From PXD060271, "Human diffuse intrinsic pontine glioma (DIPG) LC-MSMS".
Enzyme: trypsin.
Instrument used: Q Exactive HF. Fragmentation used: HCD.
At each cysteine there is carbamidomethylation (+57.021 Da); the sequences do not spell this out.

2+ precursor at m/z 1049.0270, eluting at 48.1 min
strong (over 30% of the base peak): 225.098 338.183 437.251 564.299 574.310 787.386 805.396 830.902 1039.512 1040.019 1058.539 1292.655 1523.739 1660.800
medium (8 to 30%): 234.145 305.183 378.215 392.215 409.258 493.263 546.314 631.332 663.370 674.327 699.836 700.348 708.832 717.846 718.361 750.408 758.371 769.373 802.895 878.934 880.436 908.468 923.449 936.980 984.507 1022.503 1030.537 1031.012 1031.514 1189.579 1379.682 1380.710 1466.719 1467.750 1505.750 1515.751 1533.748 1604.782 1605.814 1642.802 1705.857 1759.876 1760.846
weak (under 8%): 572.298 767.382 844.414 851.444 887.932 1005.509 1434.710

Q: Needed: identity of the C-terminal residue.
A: Lysine, symbol K.

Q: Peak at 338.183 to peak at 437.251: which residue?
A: The two peaks differ by 99.068; this matches valine (V), residue mass 99.068.

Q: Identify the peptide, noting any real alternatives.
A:
1) SHLVHGSSPGVMGTSVATSASK: 0.99

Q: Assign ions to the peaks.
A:
mz,ion
225.098,b2
234.145,y2
305.183,y3
338.183,b3
392.215,y4
409.258,a4
437.251,b4
493.263,y5
546.314,a5
564.299,y6
574.310,b5
631.332,b6
663.370,y7
674.327,b14(2+)
700.348,b7-18
717.846,b15(2+)
718.361,b7
758.371,b16-18(2+)
767.382,b16(2+)
787.386,b8-18
802.895,b17(2+)
805.396,b8
830.902,y18(2+)
844.414,b18-18(2+)
851.444,y9
880.436,y19(2+)
887.932,b19-18(2+)
908.468,y10
923.449,b20-18(2+)
936.980,y20(2+)
1005.509,y21(2+)
1030.537,a11
1039.512,y11
1040.019,prec-18(2+)
1058.539,b11
1189.579,b12
1292.655,y14
1379.682,y15
1466.719,y16
1505.750,a16
1515.751,b16-18
1523.739,y17
1533.748,b16
1604.782,b17
1642.802,y18-18
1660.800,y18
1759.876,y19

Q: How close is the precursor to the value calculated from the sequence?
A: The error is +3.5 ppm relative to the theoretical m/z of 1049.0233.

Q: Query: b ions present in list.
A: b2, b3, b4, b5, b6, b7, b8, b11, b12, b14, b15, b16 and b17.

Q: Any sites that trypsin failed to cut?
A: Zero.

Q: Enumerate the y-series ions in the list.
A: y2, y3, y4, y5, y6, y7, y9, y10, y11, y14, y15, y16, y17, y18, y19, y20 and y21.